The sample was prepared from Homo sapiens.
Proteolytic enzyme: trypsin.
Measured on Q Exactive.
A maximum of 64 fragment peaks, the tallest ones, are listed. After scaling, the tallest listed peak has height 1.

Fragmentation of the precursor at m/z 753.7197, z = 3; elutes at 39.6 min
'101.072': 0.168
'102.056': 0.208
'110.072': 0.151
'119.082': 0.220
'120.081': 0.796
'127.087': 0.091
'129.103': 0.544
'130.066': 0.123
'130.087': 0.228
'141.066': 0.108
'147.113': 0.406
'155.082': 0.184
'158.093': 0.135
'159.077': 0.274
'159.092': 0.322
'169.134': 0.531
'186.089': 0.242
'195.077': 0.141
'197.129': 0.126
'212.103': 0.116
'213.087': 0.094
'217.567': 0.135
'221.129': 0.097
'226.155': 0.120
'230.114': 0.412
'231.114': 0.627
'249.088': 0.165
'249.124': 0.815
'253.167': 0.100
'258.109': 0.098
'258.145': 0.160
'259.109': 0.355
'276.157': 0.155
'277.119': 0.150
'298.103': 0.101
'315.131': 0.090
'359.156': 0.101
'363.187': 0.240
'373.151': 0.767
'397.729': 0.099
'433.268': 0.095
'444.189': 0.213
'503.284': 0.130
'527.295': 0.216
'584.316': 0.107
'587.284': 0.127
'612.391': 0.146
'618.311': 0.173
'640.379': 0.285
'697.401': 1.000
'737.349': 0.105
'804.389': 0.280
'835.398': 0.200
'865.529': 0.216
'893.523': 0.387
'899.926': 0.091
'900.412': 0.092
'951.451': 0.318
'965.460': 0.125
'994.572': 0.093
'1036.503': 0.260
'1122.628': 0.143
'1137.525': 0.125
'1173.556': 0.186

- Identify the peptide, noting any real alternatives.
  LREQLGPVTQE[+57.0215]FWDNLEK
Reliability: 0.90
Alternatives: n/a

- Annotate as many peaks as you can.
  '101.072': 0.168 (imm. Q)
'102.056': 0.208 (imm. E)
'110.072': 0.151 (unknown)
'119.082': 0.220 (unknown)
'120.081': 0.796 (imm. F)
'127.087': 0.091 (b2-NH3²⁺)
'129.103': 0.544 (y1-H2O)
'130.066': 0.123 (unknown)
'130.087': 0.228 (y1-NH3)
'141.066': 0.108 (unknown)
'147.113': 0.406 (y1)
'155.082': 0.184 (unknown)
'158.093': 0.135 (unknown)
'159.077': 0.274 (unknown)
'159.092': 0.322 (imm. W)
'169.134': 0.531 (unknown)
'186.089': 0.242 (unknown)
'195.077': 0.141 (unknown)
'197.129': 0.126 (unknown)
'212.103': 0.116 (unknown)
'213.087': 0.094 (unknown)
'217.567': 0.135 (unknown)
'221.129': 0.097 (unknown)
'226.155': 0.120 (unknown)
'230.114': 0.412 (unknown)
'231.114': 0.627 (unknown)
'249.088': 0.165 (unknown)
'249.124': 0.815 (unknown)
'253.167': 0.100 (b2-NH3)
'258.109': 0.098 (unknown)
'258.145': 0.160 (y2-H2O)
'259.109': 0.355 (unknown)
'276.157': 0.155 (y2)
'277.119': 0.150 (unknown)
'298.103': 0.101 (unknown)
'315.131': 0.090 (unknown)
'359.156': 0.101 (unknown)
'363.187': 0.240 (unknown)
'373.151': 0.767 (unknown)
'397.729': 0.099 (b7²⁺)
'433.268': 0.095 (unknown)
'444.189': 0.213 (unknown)
'503.284': 0.130 (y4)
'527.295': 0.216 (b4)
'584.316': 0.107 (unknown)
'587.284': 0.127 (unknown)
'612.391': 0.146 (unknown)
'618.311': 0.173 (y5)
'640.379': 0.285 (b5)
'697.401': 1.000 (b6)
'737.349': 0.105 (unknown)
'804.389': 0.280 (y6)
'835.398': 0.200 (unknown)
'865.529': 0.216 (a8)
'893.523': 0.387 (b8)
'899.926': 0.091 (unknown)
'900.412': 0.092 (unknown)
'951.451': 0.318 (y7)
'965.460': 0.125 (unknown)
'994.572': 0.093 (b9)
'1036.503': 0.260 (unknown)
'1122.628': 0.143 (b10)
'1137.525': 0.125 (y8)
'1173.556': 0.186 (unknown)